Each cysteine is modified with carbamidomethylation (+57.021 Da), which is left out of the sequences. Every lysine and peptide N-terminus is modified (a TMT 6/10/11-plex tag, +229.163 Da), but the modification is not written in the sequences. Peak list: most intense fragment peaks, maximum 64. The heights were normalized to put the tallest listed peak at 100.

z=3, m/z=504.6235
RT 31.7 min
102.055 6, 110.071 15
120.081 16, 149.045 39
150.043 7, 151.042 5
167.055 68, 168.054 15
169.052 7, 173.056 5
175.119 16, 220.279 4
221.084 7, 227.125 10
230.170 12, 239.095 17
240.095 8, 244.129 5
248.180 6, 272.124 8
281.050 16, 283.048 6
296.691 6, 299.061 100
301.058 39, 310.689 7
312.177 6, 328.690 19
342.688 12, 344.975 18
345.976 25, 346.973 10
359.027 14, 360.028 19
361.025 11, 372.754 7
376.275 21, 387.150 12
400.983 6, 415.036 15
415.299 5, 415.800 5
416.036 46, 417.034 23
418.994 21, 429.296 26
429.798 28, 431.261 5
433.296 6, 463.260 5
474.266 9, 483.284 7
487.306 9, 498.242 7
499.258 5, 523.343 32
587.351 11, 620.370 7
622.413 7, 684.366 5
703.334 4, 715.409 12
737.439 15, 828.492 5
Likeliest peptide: LM[+15.9949]GHIQIGLER
Confidence: very likely
Other candidates: nothing close
Modified residues: oxidation on M2
Monoisotopic mass: 1510.8493 Da
Backbone bonds with an ion: 6 of 10
Fragment assignments:
102.055 6 (imm E), 110.071 15 (imm H)
120.081 16 (?), 149.045 39 (?)
150.043 7 (?), 151.042 5 (?)
167.055 68 (?), 168.054 15 (?)
169.052 7 (?), 173.056 5 (?)
175.119 16 (y1), 220.279 4 (?)
221.084 7 (?), 227.125 10 (?)
230.170 12 (tag ion), 239.095 17 (?)
240.095 8 (?), 244.129 5 (?)
248.180 6 (?), 272.124 8 (?)
281.050 16 (?), 283.048 6 (?)
296.691 6 (?), 299.061 100 (?)
301.058 39 (?), 310.689 7 (?)
312.177 6 (?), 328.690 19 (?)
342.688 12 (b4++), 344.975 18 (?)
345.976 25 (?), 346.973 10 (?)
359.027 14 (?), 360.028 19 (?)
361.025 11 (?), 372.754 7 (?)
376.275 21 (?), 387.150 12 (?)
400.983 6 (?), 415.036 15 (?)
415.299 5 (?), 415.800 5 (?)
416.036 46 (?), 417.034 23 (?)
418.994 21 (?), 429.296 26 (?)
429.798 28 (?), 431.261 5 (?)
433.296 6 (?), 463.260 5 (b6++)
474.266 9 (y4), 483.284 7 (y8++)
487.306 9 (?), 498.242 7 (?)
499.258 5 (?), 523.343 32 (?)
587.351 11 (y5), 620.370 7 (b4-CH4SO)
622.413 7 (?), 684.366 5 (b4)
703.334 4 (?), 715.409 12 (y6)
737.439 15 (?), 828.492 5 (y7)

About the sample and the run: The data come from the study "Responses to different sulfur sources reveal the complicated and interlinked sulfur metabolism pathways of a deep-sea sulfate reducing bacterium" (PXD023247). Sample from Oceanidesulfovibrio marinus. Sample conditions: run type: fraction series; strain: CS1; material: cells. Enzyme used for proteolysis: trypsin. Instrument and fragmentation method: Q Exactive Plus, HCD.